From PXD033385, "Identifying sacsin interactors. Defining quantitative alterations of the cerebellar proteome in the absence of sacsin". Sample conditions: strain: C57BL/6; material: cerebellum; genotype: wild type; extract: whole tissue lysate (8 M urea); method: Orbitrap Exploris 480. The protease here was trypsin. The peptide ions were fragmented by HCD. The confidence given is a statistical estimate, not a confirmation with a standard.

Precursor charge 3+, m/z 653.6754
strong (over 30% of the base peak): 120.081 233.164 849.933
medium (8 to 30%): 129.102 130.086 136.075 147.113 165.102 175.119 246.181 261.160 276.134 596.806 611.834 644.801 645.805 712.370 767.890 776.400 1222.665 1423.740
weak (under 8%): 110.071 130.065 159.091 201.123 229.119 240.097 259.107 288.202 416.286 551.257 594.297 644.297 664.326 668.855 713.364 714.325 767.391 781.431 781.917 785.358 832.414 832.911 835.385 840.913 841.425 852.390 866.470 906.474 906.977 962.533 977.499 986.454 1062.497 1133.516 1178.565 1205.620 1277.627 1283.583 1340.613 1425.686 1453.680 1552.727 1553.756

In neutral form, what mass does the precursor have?
Take the m/z, subtract 1.00728, multiply what remains by 3, and you get 1958.004 Da.

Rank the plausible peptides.
FIFQSNPYFRNEGLVK
Estimated confidence: very strong, 99%
Also possible: none

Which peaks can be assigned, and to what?
120.081: imm. F; 129.102: y1-H2O; 130.086: y1-NH3; 136.075: imm. Y; 147.113: y1; 233.164: a2; 246.181: y2; 261.160: b2; 276.134: int(FQ); 416.286: y4; 611.834: y10++; 668.855: y11++; 712.370: y12++; 767.391: y13-H2O++; 767.890: y13-NH3++; 776.400: y13++; 841.425: y14-NH3++; 849.933: y14++; 906.474: y15++; 906.977: y15++ isotope; 962.533: y8; 1205.620: y10-NH3; 1222.665: y10; 1423.740: y12

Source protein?
Testis-specific Y-encoded-like protein 4 (Tspyl4, Q8VD63, Mus musculus), residues 290 to 305.

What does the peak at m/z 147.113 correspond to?
At m/z 147.113 the ion is y1, which denotes the last residue (K), charge 1+.

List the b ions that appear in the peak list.
b2.

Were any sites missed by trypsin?
Yes: after R10 (1 in all).